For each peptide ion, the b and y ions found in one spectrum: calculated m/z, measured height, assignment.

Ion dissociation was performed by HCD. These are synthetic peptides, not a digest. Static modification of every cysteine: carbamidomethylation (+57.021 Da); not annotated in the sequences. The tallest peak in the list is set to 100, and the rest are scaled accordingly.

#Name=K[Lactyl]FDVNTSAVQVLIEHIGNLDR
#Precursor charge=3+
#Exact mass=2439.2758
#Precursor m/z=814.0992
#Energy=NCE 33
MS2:
175.119 [23] = y1
290.146 [4] = y2
348.192 [42] = b2
389.193 [1] = b6++
403.230 [4] = y3
412.722 [8] = y7++
432.709 [1] = b7++
463.219 [100] = b3
468.227 [3] = b8++
477.244 [3] = y8++
517.273 [6] = y4
517.761 [4] = b9++
533.786 [4] = y9++
562.287 [11] = b4
574.294 [48] = y5
581.791 [1] = b10++
590.328 [7] = y10++
631.325 [3] = b11++
639.862 [5] = y11++
676.330 [5] = b5
687.378 [27] = y6
703.891 [7] = y12++
753.425 [10] = y13++
777.378 [2] = b6
788.944 [7] = y14++
824.437 [50] = y7
832.460 [12] = y15++
864.410 [1] = b7
882.984 [12] = y16++
935.447 [9] = b8
940.005 [20] = y17++
953.480 [64] = y8
989.539 [10] = y18++
1034.515 [3] = b9
1047.053 [17] = y19++
1066.564 [62] = y9
1120.587 [6] = y20++
1179.648 [79] = y10
1278.716 [41] = y11
1374.726 [1] = b12
1406.775 [47] = y12
1505.844 [20] = y13
1576.881 [10] = y14
1663.913 [7] = y15
1764.960 [2] = y16
1879.003 [1] = y17

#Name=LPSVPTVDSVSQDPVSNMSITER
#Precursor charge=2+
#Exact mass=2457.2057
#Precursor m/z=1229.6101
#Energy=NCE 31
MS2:
175.119 [23] = y1
211.144 [28] = b2
298.176 [51] = b3
304.162 [16] = y2
397.245 [73] = b4
405.209 [47] = y3
494.297 [1] = b5
518.293 [16] = y4
595.345 [12] = b6
605.325 [25] = y5
688.827 [1] = y12++
694.413 [12] = b7
736.366 [14] = y6
781.878 [1] = y14++
809.440 [15] = b8
850.409 [11] = y7
896.472 [7] = b9
937.441 [31] = y8
995.541 [9] = b10
1031.491 [62] = y19++
1081.026 [17] = y20++
1082.573 [1] = b11
1124.542 [2] = y21++
1133.562 [100] = y10
1173.068 [12] = y22++
1210.631 [4] = b12
1248.589 [32] = y11
1325.658 [27] = b13
1376.647 [12] = y12
1463.679 [66] = y13
1521.780 [4] = b15
1562.748 [11] = y14
1608.812 [2] = b16
1649.780 [13] = y15
1764.807 [21] = y16
1863.875 [7] = y17
1940.927 [1] = b19
1964.923 [4] = y18

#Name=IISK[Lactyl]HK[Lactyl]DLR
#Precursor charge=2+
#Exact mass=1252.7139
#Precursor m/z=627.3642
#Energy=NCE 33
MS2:
175.119 [10] = y1
227.175 [16] = b2
288.203 [69] = y2
314.207 [2] = b3
370.706 [7] = y5++
403.230 [6] = y3
470.764 [6] = y6++
514.280 [36] = y7++
570.822 [21] = y8++
603.346 [15] = y4
651.382 [2] = b5
740.405 [40] = y5
851.499 [3] = b6
940.521 [13] = y6
966.525 [22] = b7
1027.553 [100] = y7
1140.637 [8] = y8